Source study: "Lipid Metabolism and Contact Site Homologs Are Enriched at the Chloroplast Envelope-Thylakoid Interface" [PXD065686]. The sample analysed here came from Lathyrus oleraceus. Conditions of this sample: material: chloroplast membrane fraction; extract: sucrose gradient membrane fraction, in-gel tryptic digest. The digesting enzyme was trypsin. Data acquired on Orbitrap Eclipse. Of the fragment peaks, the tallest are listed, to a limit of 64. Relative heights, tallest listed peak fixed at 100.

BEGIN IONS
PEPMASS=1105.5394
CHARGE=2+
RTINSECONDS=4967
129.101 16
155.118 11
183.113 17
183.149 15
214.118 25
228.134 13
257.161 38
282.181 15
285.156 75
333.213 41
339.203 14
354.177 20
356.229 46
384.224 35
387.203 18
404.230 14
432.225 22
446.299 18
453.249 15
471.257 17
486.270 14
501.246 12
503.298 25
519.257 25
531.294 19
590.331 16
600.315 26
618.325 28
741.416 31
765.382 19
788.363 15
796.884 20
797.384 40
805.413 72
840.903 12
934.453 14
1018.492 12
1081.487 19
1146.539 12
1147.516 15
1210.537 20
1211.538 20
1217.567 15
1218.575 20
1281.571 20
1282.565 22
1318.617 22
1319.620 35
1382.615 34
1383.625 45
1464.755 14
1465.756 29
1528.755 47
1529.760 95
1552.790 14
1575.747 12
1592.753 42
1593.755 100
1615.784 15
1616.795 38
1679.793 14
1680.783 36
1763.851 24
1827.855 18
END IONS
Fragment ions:
mz,ion
333.213,y3
446.299,y4
805.413,y7
934.453,y8
1081.487,y9
1210.537,y10
1281.571,y11
1382.615,y12
1592.753,y14
796.884,y14^2
1679.793,y15
214.118,b3
285.156,b4
384.224,b5
531.294,b6
618.325,b7
741.416,y7-CH4SO
1146.539,y10-CH4SO
1217.567,y11-CH4SO
1318.617,y12-CH4SO
1528.755,y14-CH4SO
1575.747,y14-NH3
788.363,y14-NH3^2
1615.784,y15-CH4SO
1018.492,y19-H2O^2
600.315,b7-H2O
129.101,a2
257.161,a4
356.229,a5
503.298,a6
590.331,a7
228.134,internal VGA
1211.538,y10 iso1
1218.575,y11-CH4SO iso1
1282.565,y11 iso1
1319.620,y12-CH4SO iso1
1383.625,y12 iso1
Potential peptides:
1. GVGAVFSPITAEM[Oxidation]EPM[Oxidation]DISVK (very strong)
Elemental formula: C96H156N22O33S2 | Precursor error: -0.2 ppm | Share of listed intensity explained: 59% | Bond coverage: 13 of 20 | Organism: Pisum sativum | Observed mass: 2209.064 Da | Residues the ladder does not order: G1-G3, P8-I9, P15-D17, S19-K21